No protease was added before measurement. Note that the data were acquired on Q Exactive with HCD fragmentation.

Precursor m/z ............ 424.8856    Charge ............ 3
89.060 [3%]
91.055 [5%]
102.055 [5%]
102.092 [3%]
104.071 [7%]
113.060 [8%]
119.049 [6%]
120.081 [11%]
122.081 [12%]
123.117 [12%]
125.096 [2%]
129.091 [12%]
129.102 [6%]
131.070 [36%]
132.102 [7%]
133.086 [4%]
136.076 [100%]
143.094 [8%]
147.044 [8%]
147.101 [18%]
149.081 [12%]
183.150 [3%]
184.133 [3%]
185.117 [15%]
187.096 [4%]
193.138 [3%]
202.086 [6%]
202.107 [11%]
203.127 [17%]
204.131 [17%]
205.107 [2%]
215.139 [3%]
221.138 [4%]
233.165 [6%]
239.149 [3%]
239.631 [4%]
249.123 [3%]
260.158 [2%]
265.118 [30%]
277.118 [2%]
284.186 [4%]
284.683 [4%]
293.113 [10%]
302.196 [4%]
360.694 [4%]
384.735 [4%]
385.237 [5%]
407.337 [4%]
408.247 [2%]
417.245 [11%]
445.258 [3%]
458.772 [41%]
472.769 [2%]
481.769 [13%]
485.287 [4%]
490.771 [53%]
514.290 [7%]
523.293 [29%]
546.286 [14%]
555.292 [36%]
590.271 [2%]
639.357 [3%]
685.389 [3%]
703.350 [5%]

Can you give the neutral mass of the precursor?
1271.635 Da, where the mass equals 3 times (m/z − 1.00728).

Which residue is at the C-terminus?
That is methionine (M).

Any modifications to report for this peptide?
Yes, list oxidation on M9.

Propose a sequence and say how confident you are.
YEFILERRM[Oxidation] (99%)

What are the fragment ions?
102.055  E immonium
120.081  F immonium
136.076  Y immonium
239.631  y3 2+
249.123  int(EF-CO)
265.118  a2
277.118  int(EF)
293.113  b2
360.694  y5 2+
458.772  y7-CH4SO 2+
481.769  y7-H2O 2+
490.771  y7 2+
523.293  y8-CH4SO 2+
546.286  y8-H2O 2+
555.292  y8 2+
590.271  y4-NH3
703.350  y5-NH3

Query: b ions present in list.
b2.

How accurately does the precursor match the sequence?
Theoretical m/z 424.8850; mass error +1.4 ppm.

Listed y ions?
y3, y5, y7 and y8.